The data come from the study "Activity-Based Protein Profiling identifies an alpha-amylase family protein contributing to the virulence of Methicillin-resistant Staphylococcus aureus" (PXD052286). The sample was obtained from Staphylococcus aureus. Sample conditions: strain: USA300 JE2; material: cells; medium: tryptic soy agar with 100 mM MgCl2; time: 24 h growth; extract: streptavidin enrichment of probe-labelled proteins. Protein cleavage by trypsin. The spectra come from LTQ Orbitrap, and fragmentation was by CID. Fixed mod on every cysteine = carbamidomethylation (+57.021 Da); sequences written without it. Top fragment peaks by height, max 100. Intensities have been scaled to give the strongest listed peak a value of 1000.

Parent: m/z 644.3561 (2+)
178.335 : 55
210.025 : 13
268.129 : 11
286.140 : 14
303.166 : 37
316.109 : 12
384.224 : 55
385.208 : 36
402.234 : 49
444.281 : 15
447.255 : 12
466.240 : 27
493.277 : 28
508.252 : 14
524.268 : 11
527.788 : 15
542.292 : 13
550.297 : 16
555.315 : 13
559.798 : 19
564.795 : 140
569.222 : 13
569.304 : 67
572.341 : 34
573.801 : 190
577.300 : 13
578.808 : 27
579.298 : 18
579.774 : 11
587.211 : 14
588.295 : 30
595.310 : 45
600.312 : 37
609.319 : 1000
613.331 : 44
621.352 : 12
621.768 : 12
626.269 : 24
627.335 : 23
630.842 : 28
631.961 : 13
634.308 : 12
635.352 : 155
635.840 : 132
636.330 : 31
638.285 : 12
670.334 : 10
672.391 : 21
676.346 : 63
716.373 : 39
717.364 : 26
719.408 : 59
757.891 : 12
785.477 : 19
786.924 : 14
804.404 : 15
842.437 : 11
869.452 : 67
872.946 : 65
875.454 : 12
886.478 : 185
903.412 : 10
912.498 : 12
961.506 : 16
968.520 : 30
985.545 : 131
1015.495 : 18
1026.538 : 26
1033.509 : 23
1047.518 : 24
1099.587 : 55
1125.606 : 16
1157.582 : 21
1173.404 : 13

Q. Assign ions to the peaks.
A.
303.166 → y3 +NGL
402.234 → y4 +V
572.341 → y6 +GI
719.408 → y7 +F
961.506 → y9 +NQ
569.304 → b5
716.373 → b6 +F
886.478 → b8 +GI
985.545 → b9 +V
1099.587 → b10 +N
286.140 → y3-NH3
384.224 → y4-H2O
385.208 → y4-NH3
555.315 → y6-NH3
869.452 → b8-NH3
968.520 → b9-NH3
635.352 → parent-H2O++
635.840 → parent-NH3++

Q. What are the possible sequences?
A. VLNNQFGIVNGL (confidence 99%)

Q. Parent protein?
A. Glyceraldehyde-3-phosphate dehydrogenase 2 (gapA2, P64180), residues 164 to 175.

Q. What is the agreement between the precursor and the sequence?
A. -0.5 ppm, based on a calculated m/z of 644.3564.

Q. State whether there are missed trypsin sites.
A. Missed cleavages: none.

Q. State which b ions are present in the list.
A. b5, b6, b8, b9 and b10.